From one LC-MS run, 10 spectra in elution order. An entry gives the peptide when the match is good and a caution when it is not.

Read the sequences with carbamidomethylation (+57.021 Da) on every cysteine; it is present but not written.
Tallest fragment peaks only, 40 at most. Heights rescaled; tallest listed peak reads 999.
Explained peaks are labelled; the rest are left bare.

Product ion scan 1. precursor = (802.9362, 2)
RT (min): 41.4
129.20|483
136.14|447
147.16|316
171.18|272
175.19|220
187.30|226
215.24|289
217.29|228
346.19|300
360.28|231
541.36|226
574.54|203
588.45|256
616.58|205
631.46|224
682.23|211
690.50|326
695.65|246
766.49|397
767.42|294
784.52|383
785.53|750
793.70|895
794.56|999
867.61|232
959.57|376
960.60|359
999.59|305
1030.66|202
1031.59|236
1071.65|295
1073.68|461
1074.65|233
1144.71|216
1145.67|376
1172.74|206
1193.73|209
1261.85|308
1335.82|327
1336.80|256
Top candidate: none found
Neutral mass: 1603.858 Da

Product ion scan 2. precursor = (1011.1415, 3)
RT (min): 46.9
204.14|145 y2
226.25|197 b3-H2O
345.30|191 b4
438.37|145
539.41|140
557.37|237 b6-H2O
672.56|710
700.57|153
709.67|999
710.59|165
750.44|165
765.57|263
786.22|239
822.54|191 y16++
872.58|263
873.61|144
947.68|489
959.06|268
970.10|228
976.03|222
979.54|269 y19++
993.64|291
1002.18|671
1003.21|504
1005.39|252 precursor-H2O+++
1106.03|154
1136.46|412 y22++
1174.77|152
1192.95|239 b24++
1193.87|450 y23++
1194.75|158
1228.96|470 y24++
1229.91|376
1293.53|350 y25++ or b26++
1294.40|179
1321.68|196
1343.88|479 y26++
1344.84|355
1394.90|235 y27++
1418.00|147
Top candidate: GSVTTEANGEQNVTLGEPN[+0.9840]LDADAEADKGK, uncertain; else GSVTTEANGEQN[+0.9840]VTLGEPNLDADAEADKGK, outside chance; else GSVTTEAN[+0.9840]GEQNVTLGEPNLDADAEADKGK, outside chance
The fragments leave the site open.
Neutral mass: 3030.403 Da

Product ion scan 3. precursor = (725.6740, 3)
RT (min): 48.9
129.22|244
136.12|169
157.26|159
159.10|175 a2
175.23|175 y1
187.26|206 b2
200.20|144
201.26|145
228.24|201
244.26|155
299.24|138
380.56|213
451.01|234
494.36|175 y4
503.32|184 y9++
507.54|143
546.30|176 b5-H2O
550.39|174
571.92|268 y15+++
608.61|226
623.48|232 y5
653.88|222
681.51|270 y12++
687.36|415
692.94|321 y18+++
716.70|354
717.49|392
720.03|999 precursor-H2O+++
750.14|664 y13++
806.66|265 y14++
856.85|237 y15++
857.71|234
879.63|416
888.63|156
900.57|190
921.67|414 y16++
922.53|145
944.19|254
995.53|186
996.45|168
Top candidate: [+42.0106]-GSFETIHIQDSTGHEFATR, favoured
Neutral mass: 2174.000 Da

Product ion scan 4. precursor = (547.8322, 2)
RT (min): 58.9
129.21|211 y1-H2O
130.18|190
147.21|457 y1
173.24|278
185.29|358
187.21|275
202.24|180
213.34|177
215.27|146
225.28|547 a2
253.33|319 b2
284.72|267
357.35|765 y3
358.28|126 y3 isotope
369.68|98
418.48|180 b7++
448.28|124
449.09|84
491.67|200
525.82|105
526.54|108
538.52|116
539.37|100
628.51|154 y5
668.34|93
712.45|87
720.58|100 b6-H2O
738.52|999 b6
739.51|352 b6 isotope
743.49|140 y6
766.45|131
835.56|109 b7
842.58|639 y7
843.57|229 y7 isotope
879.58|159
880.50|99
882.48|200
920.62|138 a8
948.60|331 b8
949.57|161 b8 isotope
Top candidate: [+26.0157]-ILVDRDPIK, uncertain
Neutral mass: 1093.650 Da

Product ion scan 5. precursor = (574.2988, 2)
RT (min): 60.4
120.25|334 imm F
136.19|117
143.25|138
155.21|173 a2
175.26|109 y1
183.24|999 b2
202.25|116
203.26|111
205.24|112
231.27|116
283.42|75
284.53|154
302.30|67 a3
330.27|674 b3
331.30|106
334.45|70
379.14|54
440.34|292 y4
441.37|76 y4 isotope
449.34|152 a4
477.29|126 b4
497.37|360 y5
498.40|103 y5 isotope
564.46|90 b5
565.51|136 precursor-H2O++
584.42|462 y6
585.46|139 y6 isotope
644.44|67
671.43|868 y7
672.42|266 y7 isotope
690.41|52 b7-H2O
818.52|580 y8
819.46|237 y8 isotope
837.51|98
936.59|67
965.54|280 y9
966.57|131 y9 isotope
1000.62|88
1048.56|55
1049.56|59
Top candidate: [+26.0157]-VGFFSSGPPAR, probable
Monoisotopic mass: 1146.5822 Da
Precursor mass error: +0.7 ppm
Neutral mass: 1146.583 Da

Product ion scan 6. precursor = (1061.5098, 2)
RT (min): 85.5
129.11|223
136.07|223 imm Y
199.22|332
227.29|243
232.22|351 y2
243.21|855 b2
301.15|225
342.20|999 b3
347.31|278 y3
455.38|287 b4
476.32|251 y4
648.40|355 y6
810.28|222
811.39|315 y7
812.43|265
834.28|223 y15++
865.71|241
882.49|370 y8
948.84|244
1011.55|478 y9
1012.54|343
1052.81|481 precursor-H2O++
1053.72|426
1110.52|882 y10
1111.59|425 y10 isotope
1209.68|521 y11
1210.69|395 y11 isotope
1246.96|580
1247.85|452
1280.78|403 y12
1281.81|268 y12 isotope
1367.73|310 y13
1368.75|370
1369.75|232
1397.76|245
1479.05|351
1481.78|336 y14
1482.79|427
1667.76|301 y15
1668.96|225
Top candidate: IEVIWNSAVVEAYGDEN[+0.9840]GR, secure
Monoisotopic mass: 2121.0015 Da
Precursor mass error: +1.7 ppm
Neutral mass: 2121.005 Da

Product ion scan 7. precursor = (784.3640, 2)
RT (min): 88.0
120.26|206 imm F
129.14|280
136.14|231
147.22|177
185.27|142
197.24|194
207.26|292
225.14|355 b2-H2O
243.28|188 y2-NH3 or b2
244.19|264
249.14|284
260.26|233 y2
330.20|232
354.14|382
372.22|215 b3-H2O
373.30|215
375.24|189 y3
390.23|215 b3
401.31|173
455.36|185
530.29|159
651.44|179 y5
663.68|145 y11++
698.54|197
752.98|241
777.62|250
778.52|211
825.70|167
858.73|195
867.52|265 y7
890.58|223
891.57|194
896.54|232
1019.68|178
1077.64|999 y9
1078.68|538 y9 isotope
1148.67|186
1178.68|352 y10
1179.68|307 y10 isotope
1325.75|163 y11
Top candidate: [+42.0106]-EAM[+15.9949]TPLSEFEDKL, uncertain
Neutral mass: 1566.713 Da

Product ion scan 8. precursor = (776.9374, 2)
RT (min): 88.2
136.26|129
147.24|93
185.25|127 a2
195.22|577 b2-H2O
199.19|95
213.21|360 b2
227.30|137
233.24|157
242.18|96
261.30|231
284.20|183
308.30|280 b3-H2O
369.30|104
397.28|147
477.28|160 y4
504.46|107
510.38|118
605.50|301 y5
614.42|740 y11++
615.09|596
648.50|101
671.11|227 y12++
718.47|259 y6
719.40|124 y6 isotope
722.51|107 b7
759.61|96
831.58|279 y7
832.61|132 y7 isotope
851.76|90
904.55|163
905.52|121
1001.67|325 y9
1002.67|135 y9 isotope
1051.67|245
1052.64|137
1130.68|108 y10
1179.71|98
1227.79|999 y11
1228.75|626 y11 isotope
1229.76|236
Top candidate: [+26.0157]-VSLPEGLLLQSQSR, favoured
Neutral mass: 1551.860 Da

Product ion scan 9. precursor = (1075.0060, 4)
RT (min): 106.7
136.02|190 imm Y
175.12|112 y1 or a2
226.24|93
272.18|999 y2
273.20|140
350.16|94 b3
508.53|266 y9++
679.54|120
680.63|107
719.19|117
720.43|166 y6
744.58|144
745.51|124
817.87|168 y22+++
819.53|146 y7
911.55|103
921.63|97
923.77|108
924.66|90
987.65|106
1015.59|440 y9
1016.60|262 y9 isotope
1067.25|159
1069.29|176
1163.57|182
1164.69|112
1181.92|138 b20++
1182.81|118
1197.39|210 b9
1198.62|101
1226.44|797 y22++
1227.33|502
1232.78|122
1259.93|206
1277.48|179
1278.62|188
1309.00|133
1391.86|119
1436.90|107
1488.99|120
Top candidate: AMFWQQQNYYGVDLTPLYGSAHQGYFSQPVVDAFDPR selected as M+1, uncertain
Neutral mass: 4295.995 Da (M+1 peak)

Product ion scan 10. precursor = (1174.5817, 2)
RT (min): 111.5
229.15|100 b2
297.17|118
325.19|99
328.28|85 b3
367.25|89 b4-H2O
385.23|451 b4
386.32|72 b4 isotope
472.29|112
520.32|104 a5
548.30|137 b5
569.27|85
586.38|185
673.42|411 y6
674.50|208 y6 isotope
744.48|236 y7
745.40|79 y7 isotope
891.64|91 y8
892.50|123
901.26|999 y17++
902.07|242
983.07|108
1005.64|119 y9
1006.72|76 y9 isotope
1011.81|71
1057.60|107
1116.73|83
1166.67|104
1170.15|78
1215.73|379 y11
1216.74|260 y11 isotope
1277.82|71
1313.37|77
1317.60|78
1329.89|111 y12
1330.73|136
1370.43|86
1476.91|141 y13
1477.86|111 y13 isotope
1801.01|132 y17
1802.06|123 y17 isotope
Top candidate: [+42.0106]-GEVGYPGGIFNPLNFAPTQEAK, probable
Monoisotopic mass: 2347.1485 Da
Precursor mass error: +0.2 ppm
Neutral mass: 2347.149 Da

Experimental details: Material from Arabidopsis thaliana was analysed. Affinity purification-mass spectrometry was used to identify proteins interacting with the Arabidopsis histone H3K4 methyltransferase SDG2 and the COMPASS-like subunit S2Lb. Immunoprecipitates from myc-SDG2 and S2Lb-GFP expressing seedlings were compared with wild-type seedling controls across biological replicates. Anti-GFP or anti-MYC trap immunoprecipitation from 10-day-old seedlings in modified RIPA buffer; single SDS-PAGE gel slice, in-gel trypsin/LysC digestion; nanoLC C18 100-min gradient on Orbitrap Fusion, HCD MS/MS in ion trap. The sample: material: seedlings; time: 10 days old. Digestion was done with trypsin. Mass spectrometer used: Orbitrap Fusion. Fragment tolerance: 0.5 m/z.